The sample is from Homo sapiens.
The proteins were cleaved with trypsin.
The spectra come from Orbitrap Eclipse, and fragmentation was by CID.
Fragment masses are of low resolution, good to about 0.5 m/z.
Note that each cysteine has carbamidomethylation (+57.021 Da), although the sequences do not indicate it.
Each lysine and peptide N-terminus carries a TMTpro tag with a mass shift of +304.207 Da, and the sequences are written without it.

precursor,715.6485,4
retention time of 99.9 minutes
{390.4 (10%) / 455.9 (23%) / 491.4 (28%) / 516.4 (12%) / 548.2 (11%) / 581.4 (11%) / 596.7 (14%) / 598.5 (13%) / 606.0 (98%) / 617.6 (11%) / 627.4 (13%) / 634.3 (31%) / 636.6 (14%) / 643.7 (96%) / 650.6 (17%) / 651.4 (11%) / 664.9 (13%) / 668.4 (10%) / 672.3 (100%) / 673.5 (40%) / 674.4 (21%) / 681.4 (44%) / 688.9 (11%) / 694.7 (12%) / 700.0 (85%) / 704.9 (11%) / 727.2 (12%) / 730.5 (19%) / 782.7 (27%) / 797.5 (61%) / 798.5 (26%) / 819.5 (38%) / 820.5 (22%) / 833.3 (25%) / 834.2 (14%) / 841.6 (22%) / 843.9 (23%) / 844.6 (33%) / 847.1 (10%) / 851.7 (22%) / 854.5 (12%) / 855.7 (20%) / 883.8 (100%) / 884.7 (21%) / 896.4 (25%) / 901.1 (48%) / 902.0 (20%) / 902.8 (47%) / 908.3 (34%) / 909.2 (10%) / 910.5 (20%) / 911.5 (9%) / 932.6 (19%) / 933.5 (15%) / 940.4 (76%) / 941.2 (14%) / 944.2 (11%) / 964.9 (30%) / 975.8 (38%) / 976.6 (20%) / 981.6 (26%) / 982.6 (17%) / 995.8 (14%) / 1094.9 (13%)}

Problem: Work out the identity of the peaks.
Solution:
y(6)	672.3
y(7) +M(+15.99)	819.5
y(8) +I	932.6
y(13)^2	782.7
y(14)^2 +T	833.3
y(15)^2 +T	883.8
y(16)^2 +I	940.4
y(17)^2 +A	975.8
b(2) +YI	581.4
b(3) +S	668.4
b(4) +E	797.5
b(5) +L	910.5
b(6) +A	981.6
b(10)^2	727.2
b(13)^2 +PHQ	908.3
b(13)^3	606.0
b(14)^2 +I	964.9
b(14)^3	643.7
b(15)^3 +I	681.4
b(16)^2 or b(7)	1094.9
y(6) 13C	673.5
b(4) 13C	798.5
y(7) 13C	820.5
b(5) 13C	911.5
b(6) 13C	982.6

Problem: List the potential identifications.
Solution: {"YISELAITTRPHQIIM(+15.99)PSAIER": "99%"}

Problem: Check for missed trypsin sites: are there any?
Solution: Zero.